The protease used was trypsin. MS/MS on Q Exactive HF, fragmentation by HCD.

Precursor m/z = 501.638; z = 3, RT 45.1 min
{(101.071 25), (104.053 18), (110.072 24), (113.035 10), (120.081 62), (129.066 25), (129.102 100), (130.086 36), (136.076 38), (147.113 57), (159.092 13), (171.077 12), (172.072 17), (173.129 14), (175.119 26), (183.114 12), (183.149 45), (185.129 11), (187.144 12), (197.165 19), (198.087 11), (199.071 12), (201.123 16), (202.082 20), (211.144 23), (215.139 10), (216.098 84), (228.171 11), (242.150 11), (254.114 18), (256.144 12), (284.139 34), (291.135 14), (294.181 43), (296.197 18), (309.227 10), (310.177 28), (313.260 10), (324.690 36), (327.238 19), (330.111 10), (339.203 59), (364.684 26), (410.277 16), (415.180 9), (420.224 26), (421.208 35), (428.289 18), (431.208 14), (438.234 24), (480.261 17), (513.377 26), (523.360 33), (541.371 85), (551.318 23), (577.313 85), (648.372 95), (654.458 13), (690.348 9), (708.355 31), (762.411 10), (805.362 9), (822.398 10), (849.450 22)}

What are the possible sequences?
KVVTIISNPLQYK
Match probability: 99%

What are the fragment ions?
imm(Q) (101.07), y1-H2O (129.10), y1-NH3 (130.09), imm(Y) (136.08), y1 (147.11), b2-NH3 (211.14), b2 (228.17), b3-H2O (309.23), y2 (310.18), y5(2+) (324.69), b3 (327.24), int PLQ (339.20), b4-H2O (410.28), y3-H2O (420.22), y3-NH3 (421.21), b4 (428.29), y3 (438.23), a5 (513.38), b5-H2O (523.36), b5 (541.37), y4 (551.32), y5 (648.37), b6 (654.46), y6 (762.41), y7 (849.45)

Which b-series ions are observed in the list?
b2, b3, b4, b5 and b6.

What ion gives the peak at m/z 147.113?
For m/z 147.113, the assignment is y1: the last residue (K), charge 1+.

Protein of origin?
Small ribosomal subunit protein uS13 (RpS18, P41094), residues 66 to 78 (other genes whose proteins hold it: 2).

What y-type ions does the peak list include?
y1, y2, y3, y4, y5, y6 and y7.